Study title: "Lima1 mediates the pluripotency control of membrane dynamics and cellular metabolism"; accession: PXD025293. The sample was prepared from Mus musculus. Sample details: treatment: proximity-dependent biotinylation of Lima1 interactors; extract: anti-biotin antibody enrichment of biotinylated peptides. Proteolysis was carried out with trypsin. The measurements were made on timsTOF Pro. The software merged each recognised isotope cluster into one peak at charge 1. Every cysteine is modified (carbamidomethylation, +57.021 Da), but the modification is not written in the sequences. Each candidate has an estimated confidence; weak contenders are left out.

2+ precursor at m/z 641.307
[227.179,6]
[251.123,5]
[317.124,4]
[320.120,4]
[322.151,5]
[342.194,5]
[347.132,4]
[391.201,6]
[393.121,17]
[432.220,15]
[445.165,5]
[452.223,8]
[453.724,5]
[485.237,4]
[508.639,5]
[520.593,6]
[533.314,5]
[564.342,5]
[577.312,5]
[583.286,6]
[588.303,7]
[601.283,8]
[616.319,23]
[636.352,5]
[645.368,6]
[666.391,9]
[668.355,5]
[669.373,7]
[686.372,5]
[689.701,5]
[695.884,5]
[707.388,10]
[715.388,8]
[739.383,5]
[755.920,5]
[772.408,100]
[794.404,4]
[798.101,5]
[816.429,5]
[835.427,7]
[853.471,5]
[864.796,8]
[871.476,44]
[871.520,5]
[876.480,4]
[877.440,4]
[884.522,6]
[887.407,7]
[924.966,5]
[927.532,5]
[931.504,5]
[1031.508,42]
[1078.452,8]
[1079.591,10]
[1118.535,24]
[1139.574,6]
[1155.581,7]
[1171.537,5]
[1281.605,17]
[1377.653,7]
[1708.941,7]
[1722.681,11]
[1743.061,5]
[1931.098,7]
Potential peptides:
  YSCVGVFQHGK (99%)
Modified residues: only the fixed ones
Elemental formula: C57H84N16O16S
Calculated mass: 1280.5972 Da
Share of listed intensity explained: 49%
Bond coverage: 6 of 10
Neutral mass: 1280.599 Da
Peptide ends: one end was not made by the enzyme
Residues whose order the peaks leave open: F7-K11
Identified fragments: y7 = 772.408 | y8 = 871.476 | y9 = 1031.508 | y10 = 1118.535 | y5 = 616.319 | b3-H2O = 393.121 | precursor = 1281.605 | GVFQ internal = 432.220 | y4-NH3 = 452.223 | y6 = 715.388